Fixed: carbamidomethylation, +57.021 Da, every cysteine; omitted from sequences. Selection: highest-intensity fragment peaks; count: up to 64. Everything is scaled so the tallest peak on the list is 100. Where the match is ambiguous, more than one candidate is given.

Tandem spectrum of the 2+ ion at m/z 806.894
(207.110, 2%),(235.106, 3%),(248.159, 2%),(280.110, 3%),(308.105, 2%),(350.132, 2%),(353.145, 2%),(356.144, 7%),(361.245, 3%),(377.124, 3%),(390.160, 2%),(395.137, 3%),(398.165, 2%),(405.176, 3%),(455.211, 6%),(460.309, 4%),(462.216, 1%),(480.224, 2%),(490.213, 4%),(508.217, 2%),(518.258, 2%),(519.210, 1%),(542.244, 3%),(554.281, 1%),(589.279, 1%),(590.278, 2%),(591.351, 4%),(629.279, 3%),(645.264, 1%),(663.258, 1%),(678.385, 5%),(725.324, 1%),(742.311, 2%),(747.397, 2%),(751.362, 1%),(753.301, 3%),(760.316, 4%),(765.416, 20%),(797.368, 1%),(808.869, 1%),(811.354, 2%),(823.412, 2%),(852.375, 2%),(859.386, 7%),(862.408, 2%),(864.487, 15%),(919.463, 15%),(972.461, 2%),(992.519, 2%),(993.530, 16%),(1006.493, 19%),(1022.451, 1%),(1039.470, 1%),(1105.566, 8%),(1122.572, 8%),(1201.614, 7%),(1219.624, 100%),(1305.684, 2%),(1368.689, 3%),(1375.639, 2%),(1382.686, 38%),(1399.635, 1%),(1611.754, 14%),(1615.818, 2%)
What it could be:
- CFSLVSPASFENVR (0.90)
Modifications: only the fixed ones | Monoisotopic mass: 1611.7715 Da | Specificity: one end was not made by the enzyme | Order taken from the database: C1-F2, P7-A8, S9-R14
Peaks accounted for: 280.110 is a2, 308.105 is b2, 377.124 is b3-18, 395.137 is b3, 480.224 is a4, 490.213 is b4-18, 508.217 is b4, 589.279 is b5-18, 751.362 is y6, 862.408 is b8, 919.463 is y8, 1006.493 is y9, 1105.566 is y10, 1201.614 is y11-17, 1305.684 is y12

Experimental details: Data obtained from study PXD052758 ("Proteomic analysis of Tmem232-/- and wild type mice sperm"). Sample: Mus musculus. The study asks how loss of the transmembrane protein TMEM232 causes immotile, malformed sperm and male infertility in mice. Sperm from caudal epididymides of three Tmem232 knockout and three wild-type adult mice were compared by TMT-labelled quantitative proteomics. Conditions of this sample: material: sperm from caudal epididymis; time: 8 weeks old; multiplexed genotypes: Tmem232 knockout and wild type. Proteins were subjected to digestion with trypsin. Run on timsTOF Pro. The software merged each recognised isotope cluster into one peak at charge 1.